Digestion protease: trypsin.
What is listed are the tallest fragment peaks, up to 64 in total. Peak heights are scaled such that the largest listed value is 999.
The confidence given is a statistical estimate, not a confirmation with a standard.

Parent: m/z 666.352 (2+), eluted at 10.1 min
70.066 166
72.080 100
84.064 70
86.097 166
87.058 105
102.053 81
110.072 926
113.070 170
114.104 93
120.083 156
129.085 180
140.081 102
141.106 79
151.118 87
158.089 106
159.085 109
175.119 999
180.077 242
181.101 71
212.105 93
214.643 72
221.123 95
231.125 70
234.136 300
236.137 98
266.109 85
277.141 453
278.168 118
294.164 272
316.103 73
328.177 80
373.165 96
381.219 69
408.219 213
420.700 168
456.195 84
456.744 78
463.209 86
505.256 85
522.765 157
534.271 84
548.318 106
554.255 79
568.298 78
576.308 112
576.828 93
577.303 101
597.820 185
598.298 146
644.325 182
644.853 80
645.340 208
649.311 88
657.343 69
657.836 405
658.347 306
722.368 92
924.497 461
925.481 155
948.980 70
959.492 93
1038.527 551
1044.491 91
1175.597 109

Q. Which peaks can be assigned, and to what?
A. y1 = 175.119, imm. H = 110.072, y9 = 1038.527, y8 = 924.497, b2-NH3 = 277.141, parent-NH3++ = 657.836, parent-NH3++ iso1 = 658.347, b2 = 294.164, b3 = 408.219, y10++ = 597.820, b7++ = 420.700, imm. P = 70.066, imm. L/I = 86.097, b9++ = 522.765, imm. F = 120.083, b5 = 576.308, y1-NH3 = 158.089, imm. N = 87.058, int NP = 212.105, b9 = 1044.491, b4 = 505.256, parent-H2O++ = 657.343

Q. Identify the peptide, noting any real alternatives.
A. HRNPAYTFGIR, very high, 99%

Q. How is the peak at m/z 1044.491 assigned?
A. The ion b9 gives the peak at m/z 1044.491; it corresponds to the first 9 residues (HRNPAYTFG), charge 1+.